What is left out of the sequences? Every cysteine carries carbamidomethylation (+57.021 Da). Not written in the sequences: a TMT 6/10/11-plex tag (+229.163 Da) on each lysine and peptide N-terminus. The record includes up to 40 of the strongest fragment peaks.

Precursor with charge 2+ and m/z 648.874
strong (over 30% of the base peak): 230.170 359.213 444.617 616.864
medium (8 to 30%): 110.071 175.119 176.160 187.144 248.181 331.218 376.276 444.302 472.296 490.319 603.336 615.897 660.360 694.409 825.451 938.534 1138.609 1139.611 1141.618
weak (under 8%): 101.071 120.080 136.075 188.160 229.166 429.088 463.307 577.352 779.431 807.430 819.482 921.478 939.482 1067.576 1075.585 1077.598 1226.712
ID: ELMGFNK (99%)
Formula: C53[13C]8H99N11[15N]2O15S
Calculated monoisotopic mass: 1295.7313 Da
Explained intensity: 53%
Observed mass: 1295.733 Da
Residues whose order the peaks leave open: none
Matched peaks:
Imm-F 120.080
tag ion 230.170
a1 331.218
b1 359.213
y1 376.276
a2 444.302
b2 472.296
y2 490.319
b3 603.336
b4 660.360
y4 694.409
a5 779.431
b5 807.430
y5 825.451
b6 921.478
y6 938.534

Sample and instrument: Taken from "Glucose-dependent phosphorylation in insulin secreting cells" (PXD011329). The sample is from Rattus norvegicus. Enzyme: trypsin. What were the spectra measured on? LTQ Orbitrap Elite.